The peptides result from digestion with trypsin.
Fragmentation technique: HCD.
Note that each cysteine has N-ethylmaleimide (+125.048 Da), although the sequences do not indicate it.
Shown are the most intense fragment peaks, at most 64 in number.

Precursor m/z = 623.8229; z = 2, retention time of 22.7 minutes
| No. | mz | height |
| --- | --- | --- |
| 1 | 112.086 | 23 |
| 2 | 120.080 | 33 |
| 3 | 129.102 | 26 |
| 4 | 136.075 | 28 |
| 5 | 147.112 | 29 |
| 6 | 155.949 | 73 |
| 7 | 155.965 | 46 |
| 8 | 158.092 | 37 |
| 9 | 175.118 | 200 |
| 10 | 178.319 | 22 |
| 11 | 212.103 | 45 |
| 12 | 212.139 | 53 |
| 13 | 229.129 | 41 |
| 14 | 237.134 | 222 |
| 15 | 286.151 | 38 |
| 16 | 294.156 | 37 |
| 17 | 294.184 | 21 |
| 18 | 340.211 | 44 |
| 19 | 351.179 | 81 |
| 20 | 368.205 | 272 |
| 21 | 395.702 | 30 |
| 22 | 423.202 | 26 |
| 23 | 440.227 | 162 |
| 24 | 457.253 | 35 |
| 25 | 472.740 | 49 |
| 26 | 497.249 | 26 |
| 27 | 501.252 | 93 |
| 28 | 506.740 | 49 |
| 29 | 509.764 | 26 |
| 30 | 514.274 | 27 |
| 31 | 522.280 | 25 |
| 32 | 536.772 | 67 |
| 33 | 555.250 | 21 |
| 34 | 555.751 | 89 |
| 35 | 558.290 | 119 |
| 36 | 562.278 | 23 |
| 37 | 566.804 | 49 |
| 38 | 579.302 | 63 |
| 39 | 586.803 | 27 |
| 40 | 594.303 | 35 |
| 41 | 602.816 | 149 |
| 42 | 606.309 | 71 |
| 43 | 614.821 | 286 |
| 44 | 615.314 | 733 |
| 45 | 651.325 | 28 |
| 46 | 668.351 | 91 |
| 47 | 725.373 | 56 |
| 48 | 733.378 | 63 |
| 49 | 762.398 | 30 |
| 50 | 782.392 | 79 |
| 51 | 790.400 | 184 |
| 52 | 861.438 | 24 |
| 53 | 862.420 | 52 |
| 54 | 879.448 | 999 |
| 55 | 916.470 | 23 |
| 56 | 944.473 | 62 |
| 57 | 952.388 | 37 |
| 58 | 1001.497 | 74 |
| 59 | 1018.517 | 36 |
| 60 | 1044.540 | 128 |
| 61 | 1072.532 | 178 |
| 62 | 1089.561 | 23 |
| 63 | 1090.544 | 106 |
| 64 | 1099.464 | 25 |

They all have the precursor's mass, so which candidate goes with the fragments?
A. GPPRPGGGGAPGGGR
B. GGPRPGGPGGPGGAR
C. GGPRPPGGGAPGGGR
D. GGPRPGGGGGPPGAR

The peptide is GGPRPGGPGGPGGAR (B). Number of matched b and y ions: 6 for A, 23 for B, 12 for C and 17 for D.

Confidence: 99%
Identified fragments: 175.118 y1 +R, 457.253 y5, 514.274 y6 +G, 286.151 y7 2+ +G, 668.351 y8 +P, 725.373 y9 +G, 782.392 y10 +G, 879.448 y11 +P, 440.227 y11 2+, 566.804 y13 2+ +PR, 212.103 b3 +GGP, 368.205 b4 +R, 522.280 b6 +PG, 579.302 b7 +G, 733.378 b9 +PG, 790.400 b10 +G, 395.702 b10 2+, 944.473 b12 +PG, 472.740 b12 2+, 1001.497 b13 +G, 501.252 b13 2+, 1072.532 b14 +A, 536.772 b14 2+, 158.092 y1-NH3, 229.129 y2-NH3, 497.249 y6-NH3, 651.325 y8-NH3, 862.420 y11-NH3, 1018.517 y12-NH3, 509.764 y12-NH3 2+, 558.290 y13-NH3 2+, 586.803 y14-NH3 2+, 351.179 b4-NH3, 562.278 b7-NH3, 340.211 a4, 762.398 a10, 1044.540 a14, 614.821 p-H2O 2+, 615.314 p-NH3 2+, 423.202 internal-PGGPGG, 112.086 Imm-R-NH3